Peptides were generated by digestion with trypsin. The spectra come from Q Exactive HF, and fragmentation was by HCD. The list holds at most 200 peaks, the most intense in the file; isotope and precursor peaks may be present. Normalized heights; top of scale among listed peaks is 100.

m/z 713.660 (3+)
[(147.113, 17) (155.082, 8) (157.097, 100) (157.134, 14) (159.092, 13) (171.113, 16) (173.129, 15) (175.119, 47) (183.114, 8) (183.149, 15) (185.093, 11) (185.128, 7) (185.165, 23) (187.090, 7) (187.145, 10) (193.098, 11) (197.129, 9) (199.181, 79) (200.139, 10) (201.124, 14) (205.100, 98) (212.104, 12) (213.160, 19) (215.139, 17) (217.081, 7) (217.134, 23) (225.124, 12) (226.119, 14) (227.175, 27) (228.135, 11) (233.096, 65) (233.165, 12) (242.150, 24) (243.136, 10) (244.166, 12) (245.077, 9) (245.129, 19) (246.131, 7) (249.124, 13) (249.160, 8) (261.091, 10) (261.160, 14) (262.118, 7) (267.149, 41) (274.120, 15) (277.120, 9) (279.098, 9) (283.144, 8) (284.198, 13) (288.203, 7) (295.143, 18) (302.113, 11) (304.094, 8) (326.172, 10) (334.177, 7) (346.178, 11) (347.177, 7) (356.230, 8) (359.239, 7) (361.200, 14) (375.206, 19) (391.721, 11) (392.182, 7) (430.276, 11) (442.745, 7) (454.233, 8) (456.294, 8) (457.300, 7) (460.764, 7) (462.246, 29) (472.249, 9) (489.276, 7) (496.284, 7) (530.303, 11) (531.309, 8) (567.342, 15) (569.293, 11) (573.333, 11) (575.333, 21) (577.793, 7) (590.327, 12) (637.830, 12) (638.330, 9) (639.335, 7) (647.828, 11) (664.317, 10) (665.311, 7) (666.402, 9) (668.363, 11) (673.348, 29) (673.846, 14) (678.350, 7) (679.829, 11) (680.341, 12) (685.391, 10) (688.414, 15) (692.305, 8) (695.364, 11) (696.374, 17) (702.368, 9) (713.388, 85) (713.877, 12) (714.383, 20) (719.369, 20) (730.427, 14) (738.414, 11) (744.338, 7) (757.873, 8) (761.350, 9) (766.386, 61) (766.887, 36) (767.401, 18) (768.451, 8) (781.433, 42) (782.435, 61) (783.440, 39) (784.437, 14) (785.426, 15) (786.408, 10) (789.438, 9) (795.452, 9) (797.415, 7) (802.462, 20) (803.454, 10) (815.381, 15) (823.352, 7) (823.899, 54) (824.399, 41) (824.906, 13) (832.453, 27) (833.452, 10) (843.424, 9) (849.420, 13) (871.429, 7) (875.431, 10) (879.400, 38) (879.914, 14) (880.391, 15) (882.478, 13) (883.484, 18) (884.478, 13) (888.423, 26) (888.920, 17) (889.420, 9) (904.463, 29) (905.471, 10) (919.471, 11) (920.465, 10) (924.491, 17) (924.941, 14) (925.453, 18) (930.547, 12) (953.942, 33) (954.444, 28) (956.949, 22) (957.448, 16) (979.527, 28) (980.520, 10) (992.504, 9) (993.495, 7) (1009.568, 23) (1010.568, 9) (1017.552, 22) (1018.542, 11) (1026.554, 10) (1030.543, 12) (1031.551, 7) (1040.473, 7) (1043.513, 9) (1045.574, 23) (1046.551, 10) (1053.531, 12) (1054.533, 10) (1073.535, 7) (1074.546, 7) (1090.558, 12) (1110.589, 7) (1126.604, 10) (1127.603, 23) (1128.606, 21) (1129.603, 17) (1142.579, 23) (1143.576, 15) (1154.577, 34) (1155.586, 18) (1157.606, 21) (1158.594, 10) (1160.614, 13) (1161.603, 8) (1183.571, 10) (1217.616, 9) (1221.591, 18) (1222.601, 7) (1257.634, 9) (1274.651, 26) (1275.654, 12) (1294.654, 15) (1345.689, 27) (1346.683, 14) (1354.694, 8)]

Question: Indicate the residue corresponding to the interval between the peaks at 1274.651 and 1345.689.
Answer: Here the gap is 71.038, a match for alanine (A) with its residue mass of 71.037.

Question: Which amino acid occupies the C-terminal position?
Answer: It is arginine (R).

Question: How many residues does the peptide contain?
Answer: A total of 17 residues.

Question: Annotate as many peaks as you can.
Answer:
m/z 175.119: y1
m/z 361.200: y2
m/z 462.246: y3
m/z 575.333: y4
m/z 688.414: y5
m/z 802.462: y6
m/z 930.547: y7
m/z 1045.574: y8
m/z 1160.614: y9
m/z 1274.651: y10
m/z 637.830: y10²⁺
m/z 1345.689: y11
m/z 673.348: y11²⁺
m/z 766.386: y12²⁺
m/z 823.899: y13²⁺
m/z 888.423: y14²⁺
m/z 953.942: y15²⁺
m/z 233.096: b2
m/z 785.426: y6-NH3
m/z 1257.634: y10-NH3
m/z 757.873: y12-NH3²⁺
m/z 815.381: y13-NH3²⁺
m/z 879.914: y14-NH3²⁺
m/z 205.100: a2
m/z 356.230: internal KNL
m/z 159.092: imm. W
m/z 638.330: y10²⁺ 13C
m/z 673.846: y11²⁺ 13C
m/z 766.887: y12²⁺ 13C
m/z 824.399: y13²⁺ 13C
m/z 824.906: y13²⁺ 13C2
m/z 888.920: y14²⁺ 13C
m/z 889.420: y14²⁺ 13C2
m/z 954.444: y15²⁺ 13C
m/z 1275.654: y10 13C
m/z 1346.683: y11 13C

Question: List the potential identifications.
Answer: TMMEDWANDDKNLLTWR
Certainty: near certain, 99%
Likely interfering peptide: LLYDIYHMQIM(+15.99)EGDIIR (3+, m/z 713.69): b2 227.175, y2 288.203, y5 573.333, y7 849.420, y9 1090.558, y10 1221.591